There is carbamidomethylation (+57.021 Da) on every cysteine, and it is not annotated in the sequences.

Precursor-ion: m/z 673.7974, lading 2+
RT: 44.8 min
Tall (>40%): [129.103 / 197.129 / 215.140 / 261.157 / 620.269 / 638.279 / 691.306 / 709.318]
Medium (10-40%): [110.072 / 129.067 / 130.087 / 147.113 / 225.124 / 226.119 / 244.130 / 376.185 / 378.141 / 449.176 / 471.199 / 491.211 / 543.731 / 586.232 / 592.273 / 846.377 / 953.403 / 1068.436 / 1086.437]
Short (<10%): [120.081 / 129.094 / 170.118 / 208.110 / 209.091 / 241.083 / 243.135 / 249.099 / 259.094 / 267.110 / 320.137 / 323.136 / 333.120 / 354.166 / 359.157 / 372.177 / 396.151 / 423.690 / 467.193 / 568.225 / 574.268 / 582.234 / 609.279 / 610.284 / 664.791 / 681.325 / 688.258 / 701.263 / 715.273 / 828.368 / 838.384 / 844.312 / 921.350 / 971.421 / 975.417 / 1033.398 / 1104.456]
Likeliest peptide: EIEEHAFDDNK (99%)
Molecular formula: C57H83N15O23
Theoretical neutral mass: 1345.5786 Da
Cleavages seen: 10 of 10
Protein's organism: Homo sapiens
Measured neutral mass: 1345.580 Da
Order not fixed by the main ion series: none
Peaks accounted for:
y(2): 261.157
a(2): 215.140
y(1)-H2O: 129.103
b(6): 709.318
b(5)-H2O: 620.269
b(5): 638.279
b(6)-H2O: 691.306
imm(H): 110.072
y(7): 846.377
y(2)-NH3: 244.130
b(9): 1086.437
y(1): 147.113
b(8)-H2O: 953.403
y(3): 376.185
internal-EEH-H2O: 378.141
b(9)-H2O: 1068.436
b(2)-H2O: 225.124
y(1)-NH3: 130.087
y(4): 491.211
internal-HAFD: 471.199
b(9)++: 543.731
internal-EE-H2O: 241.083
internal-EH: 267.110
internal-EH-H2O: 249.099
a(6): 681.325
b(7)-H2O: 838.384
y(9): 1104.456
internal-EE: 259.094
y(7)-H2O: 828.368
b(2): 243.135
internal-EEH: 396.151
internal-EEHA: 467.193
precursor-H2O++: 664.791
y(8): 975.417
b(8): 971.421
y(3)-NH3: 359.157
a(5): 610.284
b(3)-H2O: 354.166
y(7)++: 423.690
imm(F): 120.081
y(10)++: 609.279
b(3): 372.177

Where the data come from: The origin of the sample is Homo sapiens. The experiment used HCD for fragmentation.